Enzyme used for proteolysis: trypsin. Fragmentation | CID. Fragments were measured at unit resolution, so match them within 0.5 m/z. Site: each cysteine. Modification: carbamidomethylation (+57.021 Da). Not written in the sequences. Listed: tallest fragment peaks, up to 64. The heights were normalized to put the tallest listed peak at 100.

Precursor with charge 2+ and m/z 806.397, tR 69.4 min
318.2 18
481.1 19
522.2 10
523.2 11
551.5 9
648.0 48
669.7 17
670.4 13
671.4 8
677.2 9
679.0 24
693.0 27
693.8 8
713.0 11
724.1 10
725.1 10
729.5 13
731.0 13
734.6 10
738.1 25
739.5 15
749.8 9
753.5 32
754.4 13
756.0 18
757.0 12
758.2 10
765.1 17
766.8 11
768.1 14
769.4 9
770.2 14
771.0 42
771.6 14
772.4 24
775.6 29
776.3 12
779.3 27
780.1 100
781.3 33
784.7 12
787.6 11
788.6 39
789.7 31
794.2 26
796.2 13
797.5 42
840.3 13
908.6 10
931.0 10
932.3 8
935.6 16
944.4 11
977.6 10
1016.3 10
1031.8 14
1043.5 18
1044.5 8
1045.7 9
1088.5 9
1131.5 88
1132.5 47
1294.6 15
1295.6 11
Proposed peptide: MWYPVYSPLVNDK 90%
Modifications: none; Calculated monoisotopic mass: 1610.7803 Da; Intensity explained: 28%; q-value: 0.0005; Neutral mass: 1610.779 Da; Order taken from the database: M1-W2, P4-V5, S7-K13
Peak labels: 772.4 y7, 935.6 y8, 1131.5 y10, 1294.6 y11, 648.0 y11++, 318.2 b2, 481.1 b3, 677.2 b5, 840.3 b6, 797.5 precursor-H2O++, 1132.5 y10 isotope, 1295.6 y11 isotope